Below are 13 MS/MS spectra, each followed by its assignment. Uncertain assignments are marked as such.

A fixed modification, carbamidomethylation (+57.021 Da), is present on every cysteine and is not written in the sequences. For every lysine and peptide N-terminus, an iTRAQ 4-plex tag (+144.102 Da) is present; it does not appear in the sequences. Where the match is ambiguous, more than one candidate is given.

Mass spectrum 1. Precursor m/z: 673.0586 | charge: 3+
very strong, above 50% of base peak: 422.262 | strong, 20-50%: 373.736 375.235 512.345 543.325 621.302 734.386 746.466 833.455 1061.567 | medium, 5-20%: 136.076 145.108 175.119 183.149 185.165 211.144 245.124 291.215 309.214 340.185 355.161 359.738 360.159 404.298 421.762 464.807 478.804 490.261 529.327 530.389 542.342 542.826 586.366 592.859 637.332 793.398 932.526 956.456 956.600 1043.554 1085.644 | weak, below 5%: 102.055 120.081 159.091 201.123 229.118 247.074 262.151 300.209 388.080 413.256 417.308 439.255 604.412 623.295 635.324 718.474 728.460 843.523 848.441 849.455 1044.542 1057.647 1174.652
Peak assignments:
  175.119 y_1+ +R
  262.151 y_2+ +S
  375.235 y_3+ +I
  490.261 y_4+ +D
  621.302 y_5+ +M
  734.386 y_6+ +I
  833.455 y_7+ +V
  932.526 y_8+ +V
  1061.567 y_9+ +E
  1174.652 y_10+ +I
  417.308 b_1+ +K
  530.389 b_2+ +I
  309.214 b_3++ +S
  746.466 b_4+ +E
  373.736 b_4++
  843.523 b_5+ +P
  422.262 b_5++
  956.600 b_6+ +I
  478.804 b_6++
  1085.644 b_7+ +E
  543.325 b_7++
  592.859 b_8++ +V
  245.124 y_2-NH3+
  1043.554 y_9-H2O+
  1044.542 y_9-NH3+
  300.209 b_3-H2O++
  728.460 b_4-H2O+
  413.256 b_5-H2O++
  718.474 a_4+
  1057.647 a_7+
  183.149 int. PI-CO
  201.123 int. IS
  211.144 int. PI
  229.118 int. EV
  247.074 int. MD
  340.185 int. EPI
  360.159 int. IMD
  439.255 int. PIEV
  102.055 imm(E)
  145.108 cleaved tag
What it could be:
* KISEPIEVVIMDISR (0.99)
Calculated mass: 2016.1533 Da
Precursor error: +0.3 ppm

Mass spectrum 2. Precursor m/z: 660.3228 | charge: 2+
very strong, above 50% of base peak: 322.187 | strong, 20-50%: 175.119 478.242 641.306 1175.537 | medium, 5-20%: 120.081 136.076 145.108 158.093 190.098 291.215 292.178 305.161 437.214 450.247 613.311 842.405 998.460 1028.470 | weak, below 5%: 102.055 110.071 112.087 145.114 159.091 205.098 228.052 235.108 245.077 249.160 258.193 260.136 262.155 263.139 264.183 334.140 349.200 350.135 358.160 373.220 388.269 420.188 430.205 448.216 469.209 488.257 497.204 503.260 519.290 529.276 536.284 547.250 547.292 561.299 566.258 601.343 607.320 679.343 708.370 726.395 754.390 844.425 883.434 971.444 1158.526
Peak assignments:
  175.119 y_1+ +R
  322.187 y_2+ +F
  437.214 y_3+ +D
  566.258 y_4+ +E
  679.343 y_5+ +I
  842.405 y_6+ +Y
  971.444 y_7+ +E
  1028.470 y_8+ +G
  292.178 b_1+ +F
  349.200 b_2+ +G
  478.242 b_3+ +E
  641.306 b_4+ +Y
  754.390 b_5+ +I
  883.434 b_6+ +E
  998.460 b_7+ +D
  158.093 y_1-NH3+
  305.161 y_2-NH3+
  420.188 y_3-NH3+
  264.183 a_1+
  450.247 a_3+
  613.311 a_4+
  726.395 a_5+
  245.077 int. ED
  350.135 int. GEY
  358.160 int. IED
  102.055 imm(E)
  112.087 imm(R-NH3)
  120.081 imm(F)
  136.076 imm(Y)
  145.108 cleaved tag
What it could be:
* FGEYIEDFR (0.99)
Calculated mass: 1318.6316 Da
Precursor error: -0.4 ppm

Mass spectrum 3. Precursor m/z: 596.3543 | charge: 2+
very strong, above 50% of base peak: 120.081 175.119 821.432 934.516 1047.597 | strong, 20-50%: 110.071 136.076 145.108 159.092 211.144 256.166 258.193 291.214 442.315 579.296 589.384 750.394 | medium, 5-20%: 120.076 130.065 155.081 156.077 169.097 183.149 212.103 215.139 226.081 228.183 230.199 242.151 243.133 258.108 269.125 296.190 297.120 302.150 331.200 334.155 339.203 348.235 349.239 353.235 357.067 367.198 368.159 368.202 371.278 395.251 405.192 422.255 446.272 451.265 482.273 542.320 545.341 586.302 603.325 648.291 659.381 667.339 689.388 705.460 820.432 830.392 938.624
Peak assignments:
  175.119 y_1+ +R
  603.325 y_4+ +WLE
  750.394 y_5+ +F
  821.432 y_6+ +A
  934.516 y_7+ +I
  258.193 b_1+ +L
  371.278 b_2+ +I
  442.315 b_3+ +A
  589.384 b_4+ +F
  586.302 y_4-NH3+
  230.199 a_1+
  405.192 int. AFW
  120.081 imm(F)
  159.092 imm(W)
  145.108 cleaved tag
What it could be:
* LIAFWLER (0.95)
Calculated mass: 1190.6934 Da
Precursor error: +0.6 ppm

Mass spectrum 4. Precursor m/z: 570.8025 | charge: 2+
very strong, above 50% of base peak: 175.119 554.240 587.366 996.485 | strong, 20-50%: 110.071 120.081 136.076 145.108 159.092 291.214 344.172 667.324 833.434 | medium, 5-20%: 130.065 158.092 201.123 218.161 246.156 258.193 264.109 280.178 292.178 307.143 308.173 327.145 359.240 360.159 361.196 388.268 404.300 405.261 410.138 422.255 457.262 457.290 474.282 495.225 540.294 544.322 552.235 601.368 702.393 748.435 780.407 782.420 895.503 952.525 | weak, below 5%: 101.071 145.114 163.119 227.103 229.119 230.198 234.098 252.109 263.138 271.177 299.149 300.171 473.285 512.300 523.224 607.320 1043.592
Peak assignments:
  175.119 y_1+ +R
  361.196 y_2+ +W
  474.282 y_3+ +L
  587.366 y_4+ +L
  702.393 y_5+ +D
  833.434 y_6+ +M
  308.173 b_1+ +Y
  554.240 b_3+ +MD
  667.324 b_4+ +L
  780.407 b_5+ +L
  158.092 y_1-NH3+
  344.172 y_2-NH3+
  280.178 a_1+
  201.123 int. DL-CO
  229.119 int. DL
  300.171 int. LW
  360.159 int. MDL
  136.076 imm(Y)
  159.092 imm(W)
  145.108 cleaved tag
What it could be:
* YMDLLWR (0.99)
Calculated mass: 1139.5919 Da
Precursor error: -1.3 ppm

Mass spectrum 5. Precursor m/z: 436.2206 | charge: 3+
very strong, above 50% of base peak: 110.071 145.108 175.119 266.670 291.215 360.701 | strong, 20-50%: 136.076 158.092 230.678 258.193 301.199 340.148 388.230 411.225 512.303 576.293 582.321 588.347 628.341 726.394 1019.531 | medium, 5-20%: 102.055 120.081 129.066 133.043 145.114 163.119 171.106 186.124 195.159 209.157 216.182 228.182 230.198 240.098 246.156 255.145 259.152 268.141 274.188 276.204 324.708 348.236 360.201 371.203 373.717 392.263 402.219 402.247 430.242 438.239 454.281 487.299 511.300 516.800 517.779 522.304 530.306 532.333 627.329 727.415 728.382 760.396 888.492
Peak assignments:
  175.119 y_1+ +R
  522.304 y_4+ +AYI
  158.092 y_1-NH3+
  102.055 imm(E)
  110.071 imm(H)
  136.076 imm(Y)
  145.108 cleaved tag
What it could be:
* SHEGETAYIR (0.60)
* something unlisted (0.40)

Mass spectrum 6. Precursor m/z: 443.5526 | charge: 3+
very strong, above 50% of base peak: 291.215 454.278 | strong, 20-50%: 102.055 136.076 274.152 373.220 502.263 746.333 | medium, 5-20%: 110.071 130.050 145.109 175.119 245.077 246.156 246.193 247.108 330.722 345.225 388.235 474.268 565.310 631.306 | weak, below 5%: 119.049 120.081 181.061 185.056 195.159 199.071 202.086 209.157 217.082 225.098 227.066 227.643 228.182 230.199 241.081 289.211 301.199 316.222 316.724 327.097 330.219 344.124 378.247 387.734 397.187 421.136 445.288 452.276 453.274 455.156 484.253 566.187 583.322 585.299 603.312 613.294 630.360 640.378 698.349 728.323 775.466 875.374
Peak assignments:
  291.215 y_1+ +K
  454.278 y_2+ +Y
  227.643 y_2++
  583.322 y_3+ +E
  698.349 y_4+ +D
  274.152 b_1+ +E
  373.220 b_2+ +V
  502.263 b_3+ +E
  631.306 b_4+ +E
  746.333 b_5+ +D
  875.374 b_6+ +E
  565.310 y_3-H2O+
  484.253 b_3-H2O+
  613.294 b_4-H2O+
  728.323 b_5-H2O+
  246.156 a_1+
  345.225 a_2+
  474.268 a_3+
  603.312 a_4+
  217.082 int. ED-CO
  227.066 int. ED-H2O
  245.077 int. ED
  102.055 imm(E)
  136.076 imm(Y)
  145.109 cleaved tag
What it could be:
* EVEEDEYK (0.99)
Calculated mass: 1327.6387 Da
Precursor error: -2.1 ppm

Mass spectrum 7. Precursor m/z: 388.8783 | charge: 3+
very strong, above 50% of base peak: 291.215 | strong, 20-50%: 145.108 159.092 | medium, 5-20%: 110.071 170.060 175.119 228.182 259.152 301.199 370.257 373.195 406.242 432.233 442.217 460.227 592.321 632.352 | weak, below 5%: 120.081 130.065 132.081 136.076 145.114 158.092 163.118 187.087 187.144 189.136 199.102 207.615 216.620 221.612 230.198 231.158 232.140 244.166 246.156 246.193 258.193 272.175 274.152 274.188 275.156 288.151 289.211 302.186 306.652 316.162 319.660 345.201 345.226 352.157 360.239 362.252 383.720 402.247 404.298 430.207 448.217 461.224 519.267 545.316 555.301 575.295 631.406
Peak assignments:
  291.215 y_1+ +K
  406.242 y_2+ +D
  592.321 y_3+ +W
  259.152 b_1+ +N
  373.195 b_2+ +N
  460.227 b_3+ +S
  274.188 y_1-NH3+
  575.295 y_3-NH3+
  288.151 y_3-NH3++
  442.217 b_3-H2O+
  555.301 b_4-H2O+
  231.158 a_1+
  345.201 a_2+
  432.233 a_3+
  159.092 imm(W)
  145.108 cleaved tag
What it could be:
* NNSLWDK (0.98)
Calculated mass: 1163.6179 Da
Precursor error: -4.1 ppm

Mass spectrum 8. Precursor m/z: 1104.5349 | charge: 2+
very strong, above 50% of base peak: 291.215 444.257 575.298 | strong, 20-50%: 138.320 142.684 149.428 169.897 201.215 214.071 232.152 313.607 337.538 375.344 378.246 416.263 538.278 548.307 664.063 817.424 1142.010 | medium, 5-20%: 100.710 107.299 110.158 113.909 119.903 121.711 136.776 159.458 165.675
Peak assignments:
  291.215 y_1+ +K
  378.246 y_2+ +S
  538.278 y_3+ +C
  444.257 b_3+ +LGE
  575.298 b_4+ +M
  817.424 b_6+ +IE
  416.263 a_3+
What it could be:
* LGEMIETAYGENFACSK (0.90)
Calculated mass: 2207.0482 Da
Precursor error: +3.2 ppm

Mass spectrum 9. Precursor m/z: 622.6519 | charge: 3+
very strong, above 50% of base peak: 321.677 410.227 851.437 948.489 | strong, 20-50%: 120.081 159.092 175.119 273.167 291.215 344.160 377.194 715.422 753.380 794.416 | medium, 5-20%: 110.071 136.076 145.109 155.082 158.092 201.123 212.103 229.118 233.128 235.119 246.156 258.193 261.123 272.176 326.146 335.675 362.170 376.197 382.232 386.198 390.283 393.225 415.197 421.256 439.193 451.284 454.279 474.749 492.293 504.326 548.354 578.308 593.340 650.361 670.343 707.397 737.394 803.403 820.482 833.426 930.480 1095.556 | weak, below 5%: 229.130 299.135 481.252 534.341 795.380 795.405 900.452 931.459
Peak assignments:
  175.119 y_1+ +R
  246.156 y_2+ +A
  393.225 y_3+ +F
  492.293 y_4+ +V
  593.340 y_5+ +T
  650.361 y_6+ +G
  737.394 y_7+ +S
  794.416 y_8+ +G
  851.437 y_9+ +G
  948.489 y_10+ +P
  474.749 y_10++
  1095.556 y_11+ +F
  273.167 b_1+ +Q
  410.227 b_2+ +H
  670.343 b_4+ +PY
  335.675 b_4++
  386.198 b_5++ +T
  158.092 y_1-NH3+
  229.130 y_2-NH3+
  376.197 y_3-NH3+
  833.426 y_9-H2O+
  930.480 y_10-H2O+
  931.459 y_10-NH3+
  753.380 b_5-H2O+
  377.194 b_5-H2O++
  900.452 b_6-H2O+
  382.232 a_2+
  155.082 int. PG
  201.123 int. TV
  212.103 int. PGG
  233.128 int. PY-CO
  235.119 int. HP
  261.123 int. PY
  299.135 int. PGGS
  344.160 int. PYT-H2O
  362.170 int. PYT
  110.071 imm(H)
  120.081 imm(F)
  136.076 imm(Y)
  145.109 cleaved tag
What it could be:
* QHPYTFPGGSGTVFAR (0.99)
Calculated mass: 1864.9342 Da
Precursor error: -0.2 ppm

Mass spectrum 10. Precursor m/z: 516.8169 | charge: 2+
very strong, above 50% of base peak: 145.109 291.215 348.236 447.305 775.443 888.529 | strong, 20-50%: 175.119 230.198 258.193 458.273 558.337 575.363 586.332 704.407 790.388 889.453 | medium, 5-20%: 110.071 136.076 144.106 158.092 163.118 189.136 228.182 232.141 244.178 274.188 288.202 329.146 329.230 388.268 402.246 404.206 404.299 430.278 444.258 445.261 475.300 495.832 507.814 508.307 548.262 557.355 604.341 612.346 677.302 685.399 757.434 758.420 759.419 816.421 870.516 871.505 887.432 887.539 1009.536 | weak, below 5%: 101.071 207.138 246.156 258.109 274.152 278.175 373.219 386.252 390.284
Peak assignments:
  291.215 y_1+ +K
  348.236 y_2+ +G
  447.305 y_3+ +V
  575.363 y_4+ +Q
  704.407 y_5+ +E
  775.443 y_6+ +A
  258.193 b_1+ +L
  329.230 b_2+ +A
  458.273 b_3+ +E
  586.332 b_4+ +Q
  685.399 b_5+ +V
  274.188 y_1-NH3+
  557.355 y_4-H2O+
  558.337 y_4-NH3+
  757.434 y_6-H2O+
  758.420 y_6-NH3+
  230.198 a_1+
  430.278 a_3+
  507.814 parent-H2O++
  508.307 parent-NH3++
  258.109 int. EQ
  329.146 int. AEQ
  101.071 imm(Q)
  145.109 cleaved tag
What it could be:
* LAEQVGK (0.99)
Calculated mass: 1031.6219 Da
Precursor error: -2.5 ppm

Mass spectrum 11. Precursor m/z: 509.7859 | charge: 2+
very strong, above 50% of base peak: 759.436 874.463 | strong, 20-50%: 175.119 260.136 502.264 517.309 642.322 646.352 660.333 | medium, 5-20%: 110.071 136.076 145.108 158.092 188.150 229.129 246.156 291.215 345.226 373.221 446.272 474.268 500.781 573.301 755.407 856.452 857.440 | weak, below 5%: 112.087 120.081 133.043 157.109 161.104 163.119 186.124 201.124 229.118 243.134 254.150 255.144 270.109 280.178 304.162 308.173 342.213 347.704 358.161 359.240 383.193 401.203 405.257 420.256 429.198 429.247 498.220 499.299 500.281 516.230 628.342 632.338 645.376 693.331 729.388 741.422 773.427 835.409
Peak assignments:
  175.119 y_1+ +R
  246.156 y_2+ +A
  359.240 y_3+ +I
  446.272 y_4+ +S
  517.309 y_5+ +A
  646.352 y_6+ +E
  759.436 y_7+ +L
  260.136 b_1+ +D
  373.221 b_2+ +L
  502.264 b_3+ +E
  573.301 b_4+ +A
  660.333 b_5+ +S
  157.109 y_1-H2O+
  158.092 y_1-NH3+
  229.129 y_2-NH3+
  342.213 y_3-NH3+
  429.247 y_4-NH3+
  499.299 y_5-H2O+
  500.281 y_5-NH3+
  628.342 y_6-H2O+
  741.422 y_7-H2O+
  642.322 b_5-H2O+
  755.407 b_6-H2O+
  345.226 a_2+
  474.268 a_3+
  632.338 a_5+
  500.781 parent-H2O++
  201.124 int. SI
  243.134 int. LE
  401.203 int. LEAS
  112.087 imm(R-NH3)
  145.108 cleaved tag
What it could be:
* DLEASIAR (0.99)
Calculated mass: 1017.5577 Da
Precursor error: -0.4 ppm

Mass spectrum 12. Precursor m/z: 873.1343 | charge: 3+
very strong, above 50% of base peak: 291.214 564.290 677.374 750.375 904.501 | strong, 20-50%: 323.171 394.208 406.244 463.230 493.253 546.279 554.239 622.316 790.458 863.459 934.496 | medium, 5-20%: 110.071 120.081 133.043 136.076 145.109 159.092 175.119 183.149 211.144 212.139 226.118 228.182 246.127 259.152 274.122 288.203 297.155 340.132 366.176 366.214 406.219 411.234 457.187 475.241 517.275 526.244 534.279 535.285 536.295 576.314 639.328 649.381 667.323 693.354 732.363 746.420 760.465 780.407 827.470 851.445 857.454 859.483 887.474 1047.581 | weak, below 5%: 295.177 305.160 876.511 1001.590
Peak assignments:
  291.214 y_1+ +K
  406.244 y_2+ +D
  535.285 y_3+ +E
  622.316 y_4+ +S
  693.354 y_5+ +A
  750.375 y_6+ +G
  863.459 y_7+ +I
  934.496 y_8+ +A
  1047.581 y_9+ +L
  857.454 y_15++
  259.152 b_1+ +N
  406.219 b_2+ +F
  493.253 b_3+ +S
  564.290 b_4+ +A
  677.374 b_5+ +I
  790.458 b_6+ +I
  904.501 b_7+ +N
  517.275 y_3-H2O+
  732.363 y_6-H2O+
  475.241 b_3-H2O+
  546.279 b_4-H2O+
  887.474 b_7-NH3+
  536.295 a_4+
  649.381 a_5+
  876.511 a_7+
  226.118 int. PQ
  246.127 int. CI-CO
  274.122 int. CI
  297.155 int. PQA
  323.171 int. PPQ
  394.208 int. PPQA
  457.187 int. PQAC
  554.239 int. PPQAC
  667.323 int. PPQACI
  120.081 imm(F)
  133.043 imm(C(cam))
  145.109 cleaved tag
What it could be:
* NFSAIINPPQACILAIGASEDK (0.99)
Calculated mass: 2616.3825 Da
Precursor error: -0.5 ppm

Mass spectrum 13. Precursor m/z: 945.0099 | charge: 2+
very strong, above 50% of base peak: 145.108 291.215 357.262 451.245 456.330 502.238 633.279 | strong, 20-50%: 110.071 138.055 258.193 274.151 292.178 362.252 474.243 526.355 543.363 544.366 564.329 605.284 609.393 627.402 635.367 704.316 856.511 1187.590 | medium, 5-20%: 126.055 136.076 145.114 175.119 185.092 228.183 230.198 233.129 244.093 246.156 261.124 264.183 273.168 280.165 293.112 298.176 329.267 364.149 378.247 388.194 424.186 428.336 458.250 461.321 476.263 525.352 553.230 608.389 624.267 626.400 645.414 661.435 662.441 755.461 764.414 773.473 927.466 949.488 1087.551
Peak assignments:
  291.215 y_1+ +K
  362.252 y_2+ +A
  461.321 y_3+ +V
  949.488 y_7+
  1187.590 y_9+ +TH
  292.178 b_1+ +F
  476.263 b_3+ +PS
  458.250 b_3-H2O+
  264.183 a_1+
  110.071 imm(H)
  145.108 cleaved tag
What it could be:
* FPSLLTHNENMVAK (0.99)
Calculated mass: 1888.0120 Da
Precursor error: -3.6 ppm

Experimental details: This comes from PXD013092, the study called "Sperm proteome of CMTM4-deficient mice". Sampled organism(s): Mus musculus. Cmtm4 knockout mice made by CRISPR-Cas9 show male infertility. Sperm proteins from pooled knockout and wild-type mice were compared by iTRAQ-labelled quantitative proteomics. Sample conditions: material: sperm; itraq mix: Cmtm4 knockout and wild type. The digesting enzyme was trypsin. The mass spectrometer was Q Exactive.